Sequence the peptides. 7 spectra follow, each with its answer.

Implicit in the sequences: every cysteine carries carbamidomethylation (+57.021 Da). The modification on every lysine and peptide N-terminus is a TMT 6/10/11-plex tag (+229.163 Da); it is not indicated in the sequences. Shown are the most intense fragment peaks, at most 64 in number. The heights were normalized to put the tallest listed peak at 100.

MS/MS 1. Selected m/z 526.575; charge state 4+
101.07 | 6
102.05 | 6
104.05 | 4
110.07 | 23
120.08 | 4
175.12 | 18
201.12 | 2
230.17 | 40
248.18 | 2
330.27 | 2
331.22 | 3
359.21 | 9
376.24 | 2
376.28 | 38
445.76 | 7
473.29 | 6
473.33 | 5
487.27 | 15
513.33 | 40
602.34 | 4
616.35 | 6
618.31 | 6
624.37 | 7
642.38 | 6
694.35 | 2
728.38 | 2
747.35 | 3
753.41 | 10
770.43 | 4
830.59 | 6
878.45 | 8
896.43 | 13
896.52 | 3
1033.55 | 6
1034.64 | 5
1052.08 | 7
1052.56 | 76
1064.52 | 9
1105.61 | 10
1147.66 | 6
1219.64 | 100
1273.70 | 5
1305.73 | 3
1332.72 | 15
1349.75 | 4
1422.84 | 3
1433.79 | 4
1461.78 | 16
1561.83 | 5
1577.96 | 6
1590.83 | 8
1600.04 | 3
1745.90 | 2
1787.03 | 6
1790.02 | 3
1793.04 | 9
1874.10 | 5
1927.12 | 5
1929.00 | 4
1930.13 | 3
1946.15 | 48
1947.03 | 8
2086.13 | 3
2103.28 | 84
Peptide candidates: {"NCPSLKDKPK": "probable, 90%"}
Peaks accounted for:
101.07 | 6 "none"
102.05 | 6 "none"
104.05 | 4 "none"
110.07 | 23 "none"
120.08 | 4 "none"
175.12 | 18 "none"
201.12 | 2 "none"
230.17 | 40 "tag ion"
248.18 | 2 "none"
330.27 | 2 "none"
331.22 | 3 "none"
359.21 | 9 "none"
376.24 | 2 "none"
376.28 | 38 "y1"
445.76 | 7 "none"
473.29 | 6 "none"
473.33 | 5 "y2"
487.27 | 15 "none"
513.33 | 40 "none"
602.34 | 4 "none"
616.35 | 6 "none"
618.31 | 6 "none"
624.37 | 7 "none"
642.38 | 6 "none"
694.35 | 2 "none"
728.38 | 2 "none"
747.35 | 3 "none"
753.41 | 10 "none"
770.43 | 4 "none"
830.59 | 6 "y3"
878.45 | 8 "none"
896.43 | 13 "none"
896.52 | 3 "none"
1033.55 | 6 "none"
1034.64 | 5 "none"
1052.08 | 7 "none"
1052.56 | 76 "none"
1064.52 | 9 "none"
1105.61 | 10 "none"
1147.66 | 6 "none"
1219.64 | 100 "none"
1273.70 | 5 "b7"
1305.73 | 3 "none"
1332.72 | 15 "none"
1349.75 | 4 "none"
1422.84 | 3 "none"
1433.79 | 4 "none"
1461.78 | 16 "none"
1561.83 | 5 "none"
1577.96 | 6 "none"
1590.83 | 8 "none"
1600.04 | 3 "y8"
1745.90 | 2 "none"
1787.03 | 6 "none"
1790.02 | 3 "none"
1793.04 | 9 "none"
1874.10 | 5 "none"
1927.12 | 5 "none"
1929.00 | 4 "none"
1930.13 | 3 "none"
1946.15 | 48 "none"
1947.03 | 8 "none"
2086.13 | 3 "none"
2103.28 | 84 "prec"

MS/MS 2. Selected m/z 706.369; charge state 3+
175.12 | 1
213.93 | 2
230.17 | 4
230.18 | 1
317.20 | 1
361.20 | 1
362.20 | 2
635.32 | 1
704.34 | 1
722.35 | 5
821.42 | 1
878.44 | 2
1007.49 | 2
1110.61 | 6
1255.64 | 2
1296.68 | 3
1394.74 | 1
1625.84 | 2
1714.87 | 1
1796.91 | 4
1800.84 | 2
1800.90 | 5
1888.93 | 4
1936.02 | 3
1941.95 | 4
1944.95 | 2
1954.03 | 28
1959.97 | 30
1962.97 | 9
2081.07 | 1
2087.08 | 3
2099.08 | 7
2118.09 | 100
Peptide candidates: {"SSSSGSVGESSSKGPRY": "probable, 90%"}
Peaks accounted for:
175.12 | 1 "none"
213.93 | 2 "none"
230.17 | 4 "tag ion"
230.18 | 1 "none"
317.20 | 1 "b1"
361.20 | 1 "none"
362.20 | 2 "none"
635.32 | 1 "b5"
704.34 | 1 "b6-H2O"
722.35 | 5 "b6"
821.42 | 1 "b7"
878.44 | 2 "b8"
1007.49 | 2 "b9"
1110.61 | 6 "y8"
1255.64 | 2 "none"
1296.68 | 3 "y10"
1394.74 | 1 "none"
1625.84 | 2 "b13"
1714.87 | 1 "none"
1796.91 | 4 "none"
1800.84 | 2 "none"
1800.90 | 5 "y16"
1888.93 | 4 "none"
1936.02 | 3 "b16"
1941.95 | 4 "none"
1944.95 | 2 "none"
1954.03 | 28 "none"
1959.97 | 30 "none"
1962.97 | 9 "none"
2081.07 | 1 "none"
2087.08 | 3 "none"
2099.08 | 7 "none"
2118.09 | 100 "none"

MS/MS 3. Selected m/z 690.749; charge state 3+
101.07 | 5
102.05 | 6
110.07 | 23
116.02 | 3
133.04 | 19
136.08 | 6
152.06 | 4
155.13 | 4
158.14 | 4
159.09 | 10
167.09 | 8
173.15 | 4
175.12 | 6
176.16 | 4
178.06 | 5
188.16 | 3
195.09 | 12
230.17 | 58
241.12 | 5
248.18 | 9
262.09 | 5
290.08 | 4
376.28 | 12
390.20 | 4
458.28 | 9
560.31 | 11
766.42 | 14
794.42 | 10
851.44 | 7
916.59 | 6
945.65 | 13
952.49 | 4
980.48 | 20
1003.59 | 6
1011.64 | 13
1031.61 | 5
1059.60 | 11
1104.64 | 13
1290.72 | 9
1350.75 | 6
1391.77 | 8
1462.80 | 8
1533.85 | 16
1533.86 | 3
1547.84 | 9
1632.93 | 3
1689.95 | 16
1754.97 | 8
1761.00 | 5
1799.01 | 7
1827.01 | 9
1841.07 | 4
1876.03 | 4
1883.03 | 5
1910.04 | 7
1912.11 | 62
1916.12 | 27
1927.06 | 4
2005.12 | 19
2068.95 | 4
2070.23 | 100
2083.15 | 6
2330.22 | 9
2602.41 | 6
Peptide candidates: {"GNWKDKFMK": "probable, 90%"}
Peaks accounted for:
101.07 | 5 "none"
102.05 | 6 "none"
110.07 | 23 "none"
116.02 | 3 "none"
133.04 | 19 "none"
136.08 | 6 "none"
152.06 | 4 "none"
155.13 | 4 "none"
158.14 | 4 "none"
159.09 | 10 "imm. W"
167.09 | 8 "none"
173.15 | 4 "none"
175.12 | 6 "none"
176.16 | 4 "none"
178.06 | 5 "none"
188.16 | 3 "none"
195.09 | 12 "none"
230.17 | 58 "tag ion"
241.12 | 5 "none"
248.18 | 9 "none"
262.09 | 5 "none"
290.08 | 4 "none"
376.28 | 12 "y1"
390.20 | 4 "none"
458.28 | 9 "none"
560.31 | 11 "none"
766.42 | 14 "none"
794.42 | 10 "none"
851.44 | 7 "none"
916.59 | 6 "none"
945.65 | 13 "none"
952.49 | 4 "none"
980.48 | 20 "none"
1003.59 | 6 "none"
1011.64 | 13 "y4"
1031.61 | 5 "none"
1059.60 | 11 "b5"
1104.64 | 13 "none"
1290.72 | 9 "none"
1350.75 | 6 "none"
1391.77 | 8 "none"
1462.80 | 8 "none"
1533.85 | 16 "none"
1533.86 | 3 "none"
1547.84 | 9 "none"
1632.93 | 3 "none"
1689.95 | 16 "none"
1754.97 | 8 "none"
1761.00 | 5 "none"
1799.01 | 7 "none"
1827.01 | 9 "none"
1841.07 | 4 "none"
1876.03 | 4 "none"
1883.03 | 5 "none"
1910.04 | 7 "none"
1912.11 | 62 "none"
1916.12 | 27 "none"
1927.06 | 4 "none"
2005.12 | 19 "none"
2068.95 | 4 "none"
2070.23 | 100 "prec"
2083.15 | 6 "none"
2330.22 | 9 "none"
2602.41 | 6 "none"

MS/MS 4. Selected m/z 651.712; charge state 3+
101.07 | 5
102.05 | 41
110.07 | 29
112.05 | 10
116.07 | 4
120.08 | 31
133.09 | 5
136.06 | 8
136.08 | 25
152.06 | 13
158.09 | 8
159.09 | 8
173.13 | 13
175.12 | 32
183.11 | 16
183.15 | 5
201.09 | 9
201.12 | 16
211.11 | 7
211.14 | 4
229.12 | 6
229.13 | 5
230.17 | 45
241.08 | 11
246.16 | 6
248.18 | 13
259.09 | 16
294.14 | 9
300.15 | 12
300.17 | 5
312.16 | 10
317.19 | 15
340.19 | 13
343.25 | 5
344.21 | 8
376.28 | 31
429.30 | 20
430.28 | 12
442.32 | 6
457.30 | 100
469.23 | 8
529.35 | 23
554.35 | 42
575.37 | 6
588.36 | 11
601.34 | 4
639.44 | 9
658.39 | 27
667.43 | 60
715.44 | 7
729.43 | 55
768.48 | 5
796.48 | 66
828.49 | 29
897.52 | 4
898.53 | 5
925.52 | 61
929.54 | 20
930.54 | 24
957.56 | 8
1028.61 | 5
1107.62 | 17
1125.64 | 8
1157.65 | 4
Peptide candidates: {"GGLPLEEVTVAEVLAAR": "secure, 99%"}
Peaks accounted for:
101.07 | 5 "none"
102.05 | 41 "imm. E"
110.07 | 29 "none"
112.05 | 10 "none"
116.07 | 4 "none"
120.08 | 31 "none"
133.09 | 5 "none"
136.06 | 8 "none"
136.08 | 25 "none"
152.06 | 13 "none"
158.09 | 8 "y1-NH3"
159.09 | 8 "none"
173.13 | 13 "int VT-CO"
175.12 | 32 "y1"
183.11 | 16 "int VT-H2O"
183.15 | 5 "int LP-CO"
201.09 | 9 "int AE"
201.12 | 16 "int VT"
211.11 | 7 "int EV-H2O"
211.14 | 4 "int LP"
229.12 | 6 "int EV"
229.13 | 5 "y2-NH3"
230.17 | 45 "tag ion"
241.08 | 11 "int EE-H2O"
246.16 | 6 "y2"
248.18 | 13 "none"
259.09 | 16 "int EE"
294.14 | 9 "none"
300.15 | 12 "int VAE"
300.17 | 5 "y3-NH3"
312.16 | 10 "none"
317.19 | 15 "y3"
340.19 | 13 "int PLE"
343.25 | 5 "none"
344.21 | 8 "b2"
376.28 | 31 "none"
429.30 | 20 "a3"
430.28 | 12 "y4"
442.32 | 6 "none"
457.30 | 100 "b3"
469.23 | 8 "int PLEE"
529.35 | 23 "y5"
554.35 | 42 "b4"
575.37 | 6 "none"
588.36 | 11 "none"
601.34 | 4 "none"
639.44 | 9 "a5"
658.39 | 27 "y6"
667.43 | 60 "b5"
715.44 | 7 "none"
729.43 | 55 "y7"
768.48 | 5 "a6"
796.48 | 66 "b6"
828.49 | 29 "y8"
897.52 | 4 "a7"
898.53 | 5 "none"
925.52 | 61 "b7"
929.54 | 20 "y9"
930.54 | 24 "none"
957.56 | 8 "none"
1028.61 | 5 "y10"
1107.62 | 17 "b9-H2O"
1125.64 | 8 "b9"
1157.65 | 4 "y11"

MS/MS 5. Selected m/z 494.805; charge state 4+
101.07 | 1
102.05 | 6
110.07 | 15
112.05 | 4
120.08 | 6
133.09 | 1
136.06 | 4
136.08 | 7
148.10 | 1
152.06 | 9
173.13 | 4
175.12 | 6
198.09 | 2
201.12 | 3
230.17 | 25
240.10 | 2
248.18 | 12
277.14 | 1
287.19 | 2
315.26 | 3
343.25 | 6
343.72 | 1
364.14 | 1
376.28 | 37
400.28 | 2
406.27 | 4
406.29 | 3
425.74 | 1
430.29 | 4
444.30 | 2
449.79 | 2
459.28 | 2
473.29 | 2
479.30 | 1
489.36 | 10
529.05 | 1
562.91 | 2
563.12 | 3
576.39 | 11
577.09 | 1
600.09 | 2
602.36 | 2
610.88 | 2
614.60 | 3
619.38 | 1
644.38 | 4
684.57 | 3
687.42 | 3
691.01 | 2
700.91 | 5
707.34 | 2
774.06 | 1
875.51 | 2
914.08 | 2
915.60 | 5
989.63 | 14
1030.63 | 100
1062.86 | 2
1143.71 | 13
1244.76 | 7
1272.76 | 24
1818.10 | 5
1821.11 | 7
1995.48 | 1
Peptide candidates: {"ISQKDIEQSIK": "secure, 99%"}
Peaks accounted for:
101.07 | 1 "imm. Q"
102.05 | 6 "imm. E"
110.07 | 15 "none"
112.05 | 4 "none"
120.08 | 6 "none"
133.09 | 1 "none"
136.06 | 4 "none"
136.08 | 7 "none"
148.10 | 1 "none"
152.06 | 9 "none"
173.13 | 4 "int SI-CO"
175.12 | 6 "none"
198.09 | 2 "none"
201.12 | 3 "int SI"
230.17 | 25 "tag ion"
240.10 | 2 "none"
248.18 | 12 "none"
277.14 | 1 "none"
287.19 | 2 "none"
315.26 | 3 "a1"
343.25 | 6 "b1"
343.72 | 1 "y4-H2O++"
364.14 | 1 "none"
376.28 | 37 "y1"
400.28 | 2 "none"
406.27 | 4 "none"
406.29 | 3 "none"
425.74 | 1 "none"
430.29 | 4 "b2"
444.30 | 2 "none"
449.79 | 2 "b4-NH3++"
459.28 | 2 "none"
473.29 | 2 "int KD"
479.30 | 1 "none"
489.36 | 10 "y2"
529.05 | 1 "none"
562.91 | 2 "none"
563.12 | 3 "none"
576.39 | 11 "y3"
577.09 | 1 "none"
600.09 | 2 "none"
602.36 | 2 "none"
610.88 | 2 "none"
614.60 | 3 "none"
619.38 | 1 "none"
644.38 | 4 "none"
684.57 | 3 "none"
687.42 | 3 "y4-NH3"
691.01 | 2 "none"
700.91 | 5 "b8++"
707.34 | 2 "none"
774.06 | 1 "none"
875.51 | 2 "none"
914.08 | 2 "none"
915.60 | 5 "b4"
989.63 | 14 "none"
1030.63 | 100 "b5"
1062.86 | 2 "none"
1143.71 | 13 "b6"
1244.76 | 7 "a7"
1272.76 | 24 "b7"
1818.10 | 5 "none"
1821.11 | 7 "none"
1995.48 | 1 "none"

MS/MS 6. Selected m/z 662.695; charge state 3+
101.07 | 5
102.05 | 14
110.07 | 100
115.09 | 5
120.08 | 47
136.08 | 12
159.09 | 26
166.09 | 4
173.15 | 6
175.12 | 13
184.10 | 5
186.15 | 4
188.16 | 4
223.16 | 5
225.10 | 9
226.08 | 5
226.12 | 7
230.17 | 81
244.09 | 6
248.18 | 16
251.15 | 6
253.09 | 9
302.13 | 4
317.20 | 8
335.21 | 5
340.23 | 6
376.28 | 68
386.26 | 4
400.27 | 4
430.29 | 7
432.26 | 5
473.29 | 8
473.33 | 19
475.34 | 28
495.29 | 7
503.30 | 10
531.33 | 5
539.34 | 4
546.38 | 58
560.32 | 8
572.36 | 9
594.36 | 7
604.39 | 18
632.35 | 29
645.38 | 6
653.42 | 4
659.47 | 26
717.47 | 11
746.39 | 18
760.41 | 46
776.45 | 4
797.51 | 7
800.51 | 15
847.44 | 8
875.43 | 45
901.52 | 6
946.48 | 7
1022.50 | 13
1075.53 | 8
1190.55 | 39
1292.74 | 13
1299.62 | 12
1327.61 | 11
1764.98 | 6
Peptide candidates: {"SLTNDWEDHLAVK": "secure, 99%"}
Peaks accounted for:
101.07 | 5 "none"
102.05 | 14 "imm. E"
110.07 | 100 "imm. H"
115.09 | 5 "none"
120.08 | 47 "none"
136.08 | 12 "none"
159.09 | 26 "imm. W"
166.09 | 4 "none"
173.15 | 6 "none"
175.12 | 13 "none"
184.10 | 5 "none"
186.15 | 4 "none"
188.16 | 4 "none"
223.16 | 5 "int HL-CO"
225.10 | 9 "int DH-CO"
226.08 | 5 "none"
226.12 | 7 "none"
230.17 | 81 "tag ion"
244.09 | 6 "none"
248.18 | 16 "none"
251.15 | 6 "int HL"
253.09 | 9 "int DH"
302.13 | 4 "none"
317.20 | 8 "b1"
335.21 | 5 "none"
340.23 | 6 "none"
376.28 | 68 "y1"
386.26 | 4 "none"
400.27 | 4 "none"
430.29 | 7 "b2"
432.26 | 5 "none"
473.29 | 8 "none"
473.33 | 19 "none"
475.34 | 28 "y2"
495.29 | 7 "none"
503.30 | 10 "none"
531.33 | 5 "b3"
539.34 | 4 "none"
546.38 | 58 "y3"
560.32 | 8 "none"
572.36 | 9 "none"
594.36 | 7 "none"
604.39 | 18 "none"
632.35 | 29 "none"
645.38 | 6 "b4"
653.42 | 4 "none"
659.47 | 26 "y4"
717.47 | 11 "none"
746.39 | 18 "none"
760.41 | 46 "b5"
776.45 | 4 "none"
797.51 | 7 "none"
800.51 | 15 "none"
847.44 | 8 "none"
875.43 | 45 "none"
901.52 | 6 "none"
946.48 | 7 "b6"
1022.50 | 13 "none"
1075.53 | 8 "b7"
1190.55 | 39 "b8"
1292.74 | 13 "none"
1299.62 | 12 "a9"
1327.61 | 11 "b9"
1764.98 | 6 "none"

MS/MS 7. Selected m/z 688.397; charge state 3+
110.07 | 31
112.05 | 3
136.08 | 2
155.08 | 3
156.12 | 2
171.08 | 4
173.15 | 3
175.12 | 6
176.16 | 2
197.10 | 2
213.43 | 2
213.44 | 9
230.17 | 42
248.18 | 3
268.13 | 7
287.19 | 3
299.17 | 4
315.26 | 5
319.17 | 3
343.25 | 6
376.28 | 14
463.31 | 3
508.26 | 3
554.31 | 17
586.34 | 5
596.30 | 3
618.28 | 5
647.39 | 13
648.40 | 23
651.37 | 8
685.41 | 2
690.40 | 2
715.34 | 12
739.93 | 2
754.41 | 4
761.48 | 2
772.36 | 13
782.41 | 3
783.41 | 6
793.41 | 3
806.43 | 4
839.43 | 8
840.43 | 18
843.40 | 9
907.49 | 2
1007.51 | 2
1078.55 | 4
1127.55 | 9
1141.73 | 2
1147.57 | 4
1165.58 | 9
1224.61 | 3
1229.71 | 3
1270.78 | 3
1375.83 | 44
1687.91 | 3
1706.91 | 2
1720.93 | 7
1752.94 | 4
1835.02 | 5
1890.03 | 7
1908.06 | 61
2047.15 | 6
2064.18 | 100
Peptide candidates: {"INEVVKECQEK": "probable, 90%"}
Peaks accounted for:
110.07 | 31 "none"
112.05 | 3 "none"
136.08 | 2 "none"
155.08 | 3 "none"
156.12 | 2 "none"
171.08 | 4 "none"
173.15 | 3 "none"
175.12 | 6 "none"
176.16 | 2 "none"
197.10 | 2 "none"
213.43 | 2 "none"
213.44 | 9 "none"
230.17 | 42 "tag ion"
248.18 | 3 "none"
268.13 | 7 "none"
287.19 | 3 "none"
299.17 | 4 "none"
315.26 | 5 "a1"
319.17 | 3 "none"
343.25 | 6 "b1"
376.28 | 14 "y1"
463.31 | 3 "none"
508.26 | 3 "none"
554.31 | 17 "none"
586.34 | 5 "b3"
596.30 | 3 "none"
618.28 | 5 "none"
647.39 | 13 "none"
648.40 | 23 "none"
651.37 | 8 "none"
685.41 | 2 "b4"
690.40 | 2 "none"
715.34 | 12 "none"
739.93 | 2 "none"
754.41 | 4 "none"
761.48 | 2 "none"
772.36 | 13 "none"
782.41 | 3 "none"
783.41 | 6 "none"
793.41 | 3 "y4"
806.43 | 4 "none"
839.43 | 8 "none"
840.43 | 18 "none"
843.40 | 9 "none"
907.49 | 2 "none"
1007.51 | 2 "none"
1078.55 | 4 "none"
1127.55 | 9 "none"
1141.73 | 2 "b6"
1147.57 | 4 "none"
1165.58 | 9 "none"
1224.61 | 3 "none"
1229.71 | 3 "none"
1270.78 | 3 "b7"
1375.83 | 44 "none"
1687.91 | 3 "b10"
1706.91 | 2 "none"
1720.93 | 7 "y10"
1752.94 | 4 "none"
1835.02 | 5 "none"
1890.03 | 7 "none"
1908.06 | 61 "none"
2047.15 | 6 "none"
2064.18 | 100 "none"

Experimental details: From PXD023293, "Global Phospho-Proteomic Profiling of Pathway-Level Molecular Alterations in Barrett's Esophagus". The sample under study is from Homo sapiens. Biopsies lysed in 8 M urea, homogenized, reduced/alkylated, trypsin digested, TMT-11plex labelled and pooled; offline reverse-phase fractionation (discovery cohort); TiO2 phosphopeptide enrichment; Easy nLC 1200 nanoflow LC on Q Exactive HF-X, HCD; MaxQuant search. Peptides were produced with trypsin as the protease. Acquisition was done on Q Exactive HF-X. Peaks come from MaxQuant's processed lists, in which most multiply charged fragments are given as 1+.